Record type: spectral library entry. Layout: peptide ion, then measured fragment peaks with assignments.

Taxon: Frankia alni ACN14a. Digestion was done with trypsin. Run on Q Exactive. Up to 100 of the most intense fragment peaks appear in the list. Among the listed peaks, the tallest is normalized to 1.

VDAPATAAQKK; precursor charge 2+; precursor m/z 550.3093
mass:77.844 | y:0.04 / mass:84.081 | y:0.06 | label:immonium K-NH3
mass:87.080 | y:0.09 / mass:112.087 | y:0.14
mass:129.103 | y:0.29 | label:y1-H2O / mass:141.102 | y:0.22 | label:internal-AP-CO
mass:147.113 | y:0.17 | label:y1 / mass:149.045 | y:0.06
mass:167.055 | y:0.19 / mass:169.098 | y:0.31 | label:internal-AP
mass:175.119 | y:0.15 / mass:187.107 | y:0.16 | label:a2
mass:215.103 | y:1.00 | label:b2 / mass:216.681 | y:0.05
mass:216.701 | y:0.05 / mass:221.085 | y:0.27
mass:225.043 | y:0.32 / mass:239.095 | y:0.92
mass:240.134 | y:0.07 | label:internal-APA / mass:275.208 | y:0.06 | label:y2
mass:286.139 | y:0.14 | label:b3 / mass:295.104 | y:0.26
mass:298.306 | y:0.06 / mass:299.060 | y:0.27
mass:313.113 | y:0.04 / mass:369.120 | y:0.20
mass:398.737 | y:0.24 | label:y8-H2O++ / mass:407.743 | y:0.91 | label:y8++
mass:443.263 | y:0.28 | label:y9++ / mass:474.302 | y:0.06 | label:y4
mass:516.785 | y:0.14 / mass:517.792 | y:0.48
mass:518.285 | y:0.05 / mass:541.294 | y:0.14 | label:prec-H2O++
mass:545.338 | y:0.06 | label:y5 / mass:577.321 | y:0.06
mass:646.391 | y:0.28 | label:y6 / mass:717.435 | y:0.25 | label:y7
mass:814.475 | y:0.66 | label:y8 / mass:885.507 | y:0.09 | label:y9
mass:1000.545 | y:0.14 | label:y10
Est. probability: 99%

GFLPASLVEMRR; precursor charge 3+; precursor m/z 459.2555
mass:102.056 | y:0.04 | label:immonium E / mass:104.054 | y:0.05 | label:immonium M
mass:110.072 | y:0.05 / mass:112.087 | y:0.04 | label:immonium R-NH3
mass:115.087 | y:0.03 / mass:120.081 | y:0.33 | label:immonium F
mass:129.103 | y:0.10 / mass:136.076 | y:0.16
mass:141.102 | y:0.12 | label:internal-PA-CO / mass:143.118 | y:0.10
mass:147.044 | y:0.03 / mass:147.112 | y:0.03
mass:149.045 | y:0.03 / mass:157.097 | y:0.04
mass:157.134 | y:0.11 / mass:158.092 | y:0.03 | label:y1-NH3
mass:159.077 | y:0.02 | label:internal-AS / mass:159.092 | y:0.04
mass:167.056 | y:0.06 / mass:169.098 | y:0.14 | label:internal-PA
mass:170.060 | y:0.03 / mass:171.114 | y:0.06
mass:173.128 | y:0.05 | label:internal-SL-CO / mass:175.119 | y:0.32 | label:y1
mass:177.102 | y:0.48 | label:a2 / mass:185.129 | y:0.08
mass:185.165 | y:0.11 | label:internal-LV-CO / mass:187.144 | y:0.07
mass:191.085 | y:0.03 / mass:201.124 | y:0.04 | label:internal-SL
mass:205.097 | y:0.26 | label:b2 / mass:211.144 | y:0.03 | label:internal-LP
mass:213.160 | y:0.07 | label:internal-LV / mass:215.338 | y:0.03
mass:221.084 | y:0.04 / mass:225.043 | y:0.06
mass:229.119 | y:0.03 | label:internal-VE / mass:231.633 | y:0.05 | label:y3++
mass:235.144 | y:0.03 / mass:238.119 | y:0.02
mass:239.095 | y:0.08 / mass:246.157 | y:0.05
mass:255.148 | y:0.03 / mass:256.127 | y:0.05
mass:258.143 | y:0.03 / mass:260.613 | y:0.03
mass:262.119 | y:0.03 / mass:272.173 | y:0.07
mass:273.174 | y:0.09 / mass:284.196 | y:0.03
mass:286.140 | y:0.05 / mass:290.171 | y:0.04
mass:295.102 | y:0.03 / mass:298.139 | y:0.03
mass:299.062 | y:0.08 / mass:300.154 | y:0.04
mass:303.213 | y:0.04 / mass:333.188 | y:0.03
mass:353.531 | y:0.13 | label:y9+++ / mass:359.240 | y:0.04
mass:369.214 | y:0.03 | label:internal-LPAS / mass:383.217 | y:0.03
mass:385.256 | y:0.03 / mass:399.223 | y:0.03
mass:402.228 | y:0.03 | label:y6++ / mass:404.225 | y:0.04
mass:413.665 | y:0.03 / mass:415.264 | y:0.03
mass:422.671 | y:0.03 / mass:445.748 | y:0.12 | label:y7++
mass:462.256 | y:0.04 | label:y3 / mass:481.266 | y:0.24 | label:y8++
mass:520.787 | y:0.04 | label:y9-H2O++ / mass:521.283 | y:0.07 | label:y9-NH3++
mass:529.793 | y:1.00 | label:y9++ / mass:547.337 | y:0.07
mass:559.361 | y:0.08 / mass:574.279 | y:0.04 | label:y4-NH3
mass:579.336 | y:0.21 / mass:585.371 | y:0.06
mass:586.333 | y:0.14 | label:y10++ / mass:591.305 | y:0.02 | label:y4
mass:607.286 | y:0.06 / mass:617.348 | y:0.03
mass:631.327 | y:0.05 / mass:634.370 | y:0.03
mass:673.347 | y:0.03 | label:y5-NH3 / mass:678.404 | y:0.04
mass:694.405 | y:0.02 / mass:698.452 | y:0.03
mass:705.407 | y:0.09 / mass:715.450 | y:0.05
mass:785.489 | y:0.05 / mass:791.489 | y:0.06
mass:873.464 | y:0.05 | label:y7-NH3 / mass:884.473 | y:0.02
mass:890.500 | y:0.04 | label:y7 / mass:902.476 | y:0.04
mass:944.505 | y:0.03 | label:y8-NH3 / mass:961.534 | y:0.03 | label:y8
Est. probability: 99%